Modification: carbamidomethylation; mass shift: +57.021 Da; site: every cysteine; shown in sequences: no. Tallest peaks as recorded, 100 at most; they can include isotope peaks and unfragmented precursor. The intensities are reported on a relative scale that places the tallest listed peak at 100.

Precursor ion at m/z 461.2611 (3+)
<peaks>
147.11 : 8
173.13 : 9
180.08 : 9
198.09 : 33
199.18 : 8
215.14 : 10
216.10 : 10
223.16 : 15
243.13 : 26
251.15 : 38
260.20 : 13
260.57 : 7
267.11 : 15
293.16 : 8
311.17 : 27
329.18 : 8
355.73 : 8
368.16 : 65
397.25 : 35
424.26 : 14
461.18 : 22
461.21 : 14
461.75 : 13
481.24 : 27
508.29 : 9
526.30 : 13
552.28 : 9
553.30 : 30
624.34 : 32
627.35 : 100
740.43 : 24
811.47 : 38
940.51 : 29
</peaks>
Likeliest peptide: QSLLEALTEHIK
How sure: secure
Mods: none
Theoretical neutral mass: 1380.7613 Da
Intensity explained: 85%
Backbone bonds with an ion: 10 of 11
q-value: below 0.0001
From protein: Protein CutA (KK1_009288, A0A151TSP8)
Residues: 132-143
Taxon: Cajanus cajan
Neutral mass: 1380.761 Da
Peak identities:
m/z 147.11: y1
m/z 260.20: y2
m/z 397.25: y3
m/z 526.30: y4
m/z 627.35: y5
m/z 740.43: y6
m/z 811.47: y7
m/z 940.51: y8
m/z 216.10: b2
m/z 329.18: b3
m/z 508.29: y4-H2O
m/z 198.09: b2-H2O
m/z 311.17: b3-H2O
m/z 424.26: b4-H2O
m/z 553.30: b5-H2O
m/z 624.34: b6-H2O
m/z 215.14: internal-LT
m/z 223.16: internal-HI-CO
m/z 243.13: internal-LE
m/z 251.15: internal-HI
m/z 267.11: internal-EH
m/z 368.16: internal-TEH
m/z 481.24: internal-LTEH

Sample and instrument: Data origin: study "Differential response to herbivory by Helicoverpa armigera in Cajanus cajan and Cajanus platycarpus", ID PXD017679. Sample source (organism): Cajanus cajan. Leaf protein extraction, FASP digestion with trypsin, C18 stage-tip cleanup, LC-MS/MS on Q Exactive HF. Recorded for this sample: material: leaf. Digestion was done with trypsin. Instrument for these spectra: Q Exactive HF.